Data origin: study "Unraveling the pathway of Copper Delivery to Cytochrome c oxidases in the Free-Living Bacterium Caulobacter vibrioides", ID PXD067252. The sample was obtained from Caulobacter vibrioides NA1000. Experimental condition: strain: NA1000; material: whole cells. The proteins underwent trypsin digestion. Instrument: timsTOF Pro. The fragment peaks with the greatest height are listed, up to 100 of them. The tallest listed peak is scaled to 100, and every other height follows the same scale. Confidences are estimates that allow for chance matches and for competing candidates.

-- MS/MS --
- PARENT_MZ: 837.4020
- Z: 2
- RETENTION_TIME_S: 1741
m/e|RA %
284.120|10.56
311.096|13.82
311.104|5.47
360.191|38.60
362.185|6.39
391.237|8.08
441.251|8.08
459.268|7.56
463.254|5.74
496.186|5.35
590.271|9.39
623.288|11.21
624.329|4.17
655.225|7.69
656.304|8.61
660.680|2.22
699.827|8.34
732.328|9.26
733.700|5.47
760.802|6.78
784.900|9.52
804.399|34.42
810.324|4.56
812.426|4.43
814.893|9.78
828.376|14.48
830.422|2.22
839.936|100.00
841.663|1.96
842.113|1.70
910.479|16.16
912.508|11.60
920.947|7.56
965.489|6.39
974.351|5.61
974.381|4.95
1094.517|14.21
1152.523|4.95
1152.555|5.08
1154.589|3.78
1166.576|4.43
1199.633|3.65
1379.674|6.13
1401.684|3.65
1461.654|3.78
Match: IVM[+15.9949]YGPDAADHPMLK, highly likely
Monoisotopic mass: 1672.7953 Da | Precursor error: -3.5 ppm | Protein: 23S rRNA methyltransferase (CCNA_01245, A0A0H3C6W2) | Precursor neutral mass: 1672.789 Da | Stretches of unproven order: I1-V2, Y4-G5, P6-P12, M13-K15
Ions assigned: b3 = 360.191, y10 = 1094.517, y3 = 391.237, y13 = 1461.654